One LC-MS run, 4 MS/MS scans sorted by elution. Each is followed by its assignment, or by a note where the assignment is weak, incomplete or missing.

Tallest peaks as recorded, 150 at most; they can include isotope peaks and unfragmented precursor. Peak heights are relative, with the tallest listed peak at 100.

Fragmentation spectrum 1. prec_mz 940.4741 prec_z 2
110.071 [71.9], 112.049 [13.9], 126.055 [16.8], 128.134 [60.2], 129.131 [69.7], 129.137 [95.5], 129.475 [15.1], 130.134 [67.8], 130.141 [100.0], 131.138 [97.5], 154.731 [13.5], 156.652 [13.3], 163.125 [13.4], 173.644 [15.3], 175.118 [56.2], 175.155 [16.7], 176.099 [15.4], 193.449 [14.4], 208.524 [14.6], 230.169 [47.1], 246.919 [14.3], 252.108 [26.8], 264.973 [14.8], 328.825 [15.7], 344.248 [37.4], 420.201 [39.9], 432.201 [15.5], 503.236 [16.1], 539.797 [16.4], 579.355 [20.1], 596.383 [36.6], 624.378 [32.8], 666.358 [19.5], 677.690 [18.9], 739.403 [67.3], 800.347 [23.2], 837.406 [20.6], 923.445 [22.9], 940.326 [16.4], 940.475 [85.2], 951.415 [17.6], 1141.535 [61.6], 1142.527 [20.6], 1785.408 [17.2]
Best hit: no peptide assigned
Neutral mass: 1878.934 Da

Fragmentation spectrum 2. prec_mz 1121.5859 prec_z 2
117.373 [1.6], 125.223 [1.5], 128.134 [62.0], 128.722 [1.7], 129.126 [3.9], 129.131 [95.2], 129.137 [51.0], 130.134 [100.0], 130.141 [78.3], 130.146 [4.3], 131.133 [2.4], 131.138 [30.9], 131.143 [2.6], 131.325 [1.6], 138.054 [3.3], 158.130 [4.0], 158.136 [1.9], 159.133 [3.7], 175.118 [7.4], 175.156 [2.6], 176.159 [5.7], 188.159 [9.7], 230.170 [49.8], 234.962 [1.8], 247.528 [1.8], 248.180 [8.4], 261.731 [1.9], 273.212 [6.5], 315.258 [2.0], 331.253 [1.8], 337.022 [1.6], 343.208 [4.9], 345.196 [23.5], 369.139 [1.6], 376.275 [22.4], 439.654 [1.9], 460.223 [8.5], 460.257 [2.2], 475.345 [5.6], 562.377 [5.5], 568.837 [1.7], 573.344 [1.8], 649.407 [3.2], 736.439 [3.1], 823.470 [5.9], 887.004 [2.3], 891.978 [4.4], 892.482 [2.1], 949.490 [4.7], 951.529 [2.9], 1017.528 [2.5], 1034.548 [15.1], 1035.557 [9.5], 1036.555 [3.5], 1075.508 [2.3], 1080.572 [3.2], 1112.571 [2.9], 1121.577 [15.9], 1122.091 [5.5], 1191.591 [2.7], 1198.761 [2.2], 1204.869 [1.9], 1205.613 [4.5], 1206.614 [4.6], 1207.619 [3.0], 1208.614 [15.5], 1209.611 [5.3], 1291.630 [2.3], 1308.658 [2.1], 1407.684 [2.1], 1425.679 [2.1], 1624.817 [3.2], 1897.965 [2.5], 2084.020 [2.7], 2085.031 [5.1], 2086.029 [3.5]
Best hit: [TMT6plex]-N[Deamidated]DK[TMT6plex]SEEEQSSSSVK[TMT6plex] - 99%
Calculated monoisotopic mass: 2241.1581 Da | Precursor mass error: -0.4 ppm | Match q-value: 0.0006 | Neutral mass: 2241.157 Da
Matched peaks:
mz,ion
128.134,reporter
129.126,reporter
129.131,reporter
129.137,reporter
130.134,reporter
130.141,reporter
130.146,reporter
131.133,reporter
131.138,reporter
131.143,reporter
230.170,intact tag
345.196,b1
376.275,y1
460.223,b2
475.345,y2
562.377,y3
649.407,y4
736.439,y5
823.470,y6
891.978,y12^2+
892.482,y12^2+ M+1
949.490,y13^2+
951.529,y7
1080.572,y8
1112.571,p-18^2+
1121.577,p^2+
1291.630,b7
1407.684,y11-18
1425.679,y11
1897.965,y13

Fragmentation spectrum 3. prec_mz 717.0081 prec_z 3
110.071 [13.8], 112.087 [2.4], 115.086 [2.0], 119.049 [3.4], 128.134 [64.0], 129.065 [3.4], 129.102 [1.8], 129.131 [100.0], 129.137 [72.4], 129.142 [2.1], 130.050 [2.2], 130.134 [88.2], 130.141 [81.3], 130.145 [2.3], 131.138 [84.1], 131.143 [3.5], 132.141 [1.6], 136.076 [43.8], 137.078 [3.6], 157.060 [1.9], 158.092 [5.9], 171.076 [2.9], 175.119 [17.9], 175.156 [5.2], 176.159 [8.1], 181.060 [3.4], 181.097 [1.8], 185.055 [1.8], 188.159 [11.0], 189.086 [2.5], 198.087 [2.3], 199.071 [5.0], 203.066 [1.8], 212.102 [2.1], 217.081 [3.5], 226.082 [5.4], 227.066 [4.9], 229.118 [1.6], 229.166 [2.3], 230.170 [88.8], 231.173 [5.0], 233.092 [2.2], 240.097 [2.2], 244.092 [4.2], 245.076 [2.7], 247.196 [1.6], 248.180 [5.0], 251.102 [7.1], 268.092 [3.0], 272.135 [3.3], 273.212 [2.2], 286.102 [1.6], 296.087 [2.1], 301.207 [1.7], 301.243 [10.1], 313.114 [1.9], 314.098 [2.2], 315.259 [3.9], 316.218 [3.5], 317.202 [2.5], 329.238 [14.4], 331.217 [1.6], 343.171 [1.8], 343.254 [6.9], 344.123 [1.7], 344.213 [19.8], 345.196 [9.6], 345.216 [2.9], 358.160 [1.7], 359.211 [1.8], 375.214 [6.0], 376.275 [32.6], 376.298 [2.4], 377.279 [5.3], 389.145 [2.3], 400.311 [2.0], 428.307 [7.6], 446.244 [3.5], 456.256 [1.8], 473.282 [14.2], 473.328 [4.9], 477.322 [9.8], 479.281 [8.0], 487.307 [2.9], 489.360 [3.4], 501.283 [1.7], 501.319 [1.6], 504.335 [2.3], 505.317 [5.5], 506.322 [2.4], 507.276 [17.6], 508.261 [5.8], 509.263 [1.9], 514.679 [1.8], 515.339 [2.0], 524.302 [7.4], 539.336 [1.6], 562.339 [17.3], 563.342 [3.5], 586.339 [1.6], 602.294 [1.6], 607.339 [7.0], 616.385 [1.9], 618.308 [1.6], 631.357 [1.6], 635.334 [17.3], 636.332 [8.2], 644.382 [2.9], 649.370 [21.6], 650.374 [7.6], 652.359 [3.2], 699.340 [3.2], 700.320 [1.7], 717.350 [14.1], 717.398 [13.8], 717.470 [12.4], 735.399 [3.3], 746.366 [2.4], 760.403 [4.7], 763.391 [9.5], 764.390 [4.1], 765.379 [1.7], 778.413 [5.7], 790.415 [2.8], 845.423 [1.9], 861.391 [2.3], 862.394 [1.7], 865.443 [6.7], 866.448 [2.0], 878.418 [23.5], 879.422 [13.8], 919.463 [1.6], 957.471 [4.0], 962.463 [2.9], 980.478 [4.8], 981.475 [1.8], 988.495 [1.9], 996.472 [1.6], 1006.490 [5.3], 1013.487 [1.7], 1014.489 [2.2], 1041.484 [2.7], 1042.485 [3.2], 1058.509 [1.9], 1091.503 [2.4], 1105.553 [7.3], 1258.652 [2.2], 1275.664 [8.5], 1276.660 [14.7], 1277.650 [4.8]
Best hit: [TMT6plex]-NYQQN[Deamidated]YQN[Deamidated]SESGEK[TMT6plex] - 98%
Calculated monoisotopic mass: 2148.0013 Da | Precursor mass error: +0.5 ppm | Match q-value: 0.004 | Neutral mass: 2148.002 Da
Matched peaks:
mz,ion
128.134,reporter
129.131,reporter
129.137,reporter
129.142,reporter
130.134,reporter
130.141,reporter
130.145,reporter
131.138,reporter
131.143,reporter
132.141,reporter M+1
136.076,imm Y
137.078,imm Y M+1
230.170,intact tag
231.173,intact tag M+1
316.218,a1
344.213,b1
345.216,b1 M+1
376.275,y1
377.279,y1 M+1
479.281,a2
487.307,y2-18
505.317,y2
506.322,y2 M+1
507.276,b2
562.339,y3
563.342,y3 M+1
607.339,a3
618.308,b3-17
631.357,y4-18
635.334,b3
636.332,b3 M+1
649.370,y4
650.374,y4 M+1
735.399,a4
746.366,b4-17
760.403,y5-18
763.391,b4
764.390,b4 M+1
778.413,y5
861.391,b5-17
862.394,b5-17 M+1
865.443,y6
866.448,y6 M+1
878.418,b5
879.422,b5 M+1
962.463,y7-18
980.478,y7
981.475,y7 M+1
1013.487,a6
1041.484,b6
1042.485,b6 M+1
1091.503,y8-17

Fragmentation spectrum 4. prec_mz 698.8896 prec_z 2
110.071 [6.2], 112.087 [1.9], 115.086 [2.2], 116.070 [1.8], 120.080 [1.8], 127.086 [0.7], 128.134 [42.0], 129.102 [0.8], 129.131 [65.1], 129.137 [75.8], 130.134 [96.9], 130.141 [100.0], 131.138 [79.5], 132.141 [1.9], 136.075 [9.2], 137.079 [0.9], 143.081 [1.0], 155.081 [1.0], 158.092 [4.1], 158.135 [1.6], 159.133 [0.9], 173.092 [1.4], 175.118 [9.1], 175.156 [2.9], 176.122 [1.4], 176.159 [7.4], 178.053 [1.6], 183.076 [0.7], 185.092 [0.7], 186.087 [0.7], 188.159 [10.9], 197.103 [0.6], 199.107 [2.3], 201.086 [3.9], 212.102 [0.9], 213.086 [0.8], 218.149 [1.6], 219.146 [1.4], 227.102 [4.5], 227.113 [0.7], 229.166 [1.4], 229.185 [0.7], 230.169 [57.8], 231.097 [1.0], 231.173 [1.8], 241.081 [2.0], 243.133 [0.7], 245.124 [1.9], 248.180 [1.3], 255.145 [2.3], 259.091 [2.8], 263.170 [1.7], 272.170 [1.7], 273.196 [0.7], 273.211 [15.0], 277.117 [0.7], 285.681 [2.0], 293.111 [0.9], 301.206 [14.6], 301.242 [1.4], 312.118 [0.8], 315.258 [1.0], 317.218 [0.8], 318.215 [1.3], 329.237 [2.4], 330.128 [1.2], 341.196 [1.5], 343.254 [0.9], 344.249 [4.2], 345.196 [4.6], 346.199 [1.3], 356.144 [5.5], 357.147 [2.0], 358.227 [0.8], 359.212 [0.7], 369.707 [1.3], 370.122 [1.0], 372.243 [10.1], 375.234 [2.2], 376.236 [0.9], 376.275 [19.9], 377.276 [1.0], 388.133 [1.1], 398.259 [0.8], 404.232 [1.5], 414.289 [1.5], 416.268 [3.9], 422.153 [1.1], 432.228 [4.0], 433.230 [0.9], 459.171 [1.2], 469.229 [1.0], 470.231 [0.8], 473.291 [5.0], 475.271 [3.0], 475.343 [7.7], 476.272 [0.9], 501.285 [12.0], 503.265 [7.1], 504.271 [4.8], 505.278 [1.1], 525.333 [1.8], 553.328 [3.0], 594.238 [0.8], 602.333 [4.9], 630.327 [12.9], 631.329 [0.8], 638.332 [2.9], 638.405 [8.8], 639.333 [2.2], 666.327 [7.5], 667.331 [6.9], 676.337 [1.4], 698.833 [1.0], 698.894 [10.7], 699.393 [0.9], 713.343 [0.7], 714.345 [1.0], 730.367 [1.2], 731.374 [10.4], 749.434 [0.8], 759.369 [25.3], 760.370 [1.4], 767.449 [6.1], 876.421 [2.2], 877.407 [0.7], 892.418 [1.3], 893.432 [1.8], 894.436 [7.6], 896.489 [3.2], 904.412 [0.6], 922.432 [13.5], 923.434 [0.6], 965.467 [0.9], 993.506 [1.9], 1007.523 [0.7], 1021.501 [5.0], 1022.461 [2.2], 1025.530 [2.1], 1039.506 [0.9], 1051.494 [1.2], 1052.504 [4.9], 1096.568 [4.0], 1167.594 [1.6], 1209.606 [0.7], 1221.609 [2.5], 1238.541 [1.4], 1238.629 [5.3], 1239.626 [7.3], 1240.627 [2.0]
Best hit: [TMT6plex]-AAQ[Deamidated]EEYVK[TMT6plex] - 99%
Calculated monoisotopic mass: 1395.7651 Da | Precursor mass error: -0.4 ppm | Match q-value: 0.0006 | Neutral mass: 1395.765 Da
Matched peaks:
mz,ion
128.134,reporter
129.131,reporter
129.137,reporter
130.134,reporter
130.141,reporter
131.138,reporter
132.141,reporter M+1
136.075,imm Y
137.079,imm Y M+1
230.169,intact tag
231.173,intact tag M+1
273.211,a1
301.206,b1
312.118,int AQ[Deamidated]E-18
330.128,int AQ[Deamidated]E
344.249,a2
370.122,int Q[Deamidated]EE-18
372.243,b2
376.275,y1
377.276,y1 M+1
388.133,int Q[Deamidated]EE
422.153,int EEY
459.171,int AQ[Deamidated]EE
473.291,a3
475.343,y2
501.285,b3
602.333,a4
630.327,b4
631.329,b4 M+1
638.405,y3
731.374,a5
749.434,y4-18
759.369,b5
760.370,b5 M+1
767.449,y4
894.436,a6
896.489,y5
922.432,b6
923.434,b6 M+1
993.506,a7
1007.523,y6-18
1021.501,b7
1025.530,y6
1096.568,y7

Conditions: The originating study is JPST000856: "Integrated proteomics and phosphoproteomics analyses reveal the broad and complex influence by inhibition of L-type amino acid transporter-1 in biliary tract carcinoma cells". The sample was prepared from Homo sapiens. Proteolysis: trypsin. MS used: Q Exactive.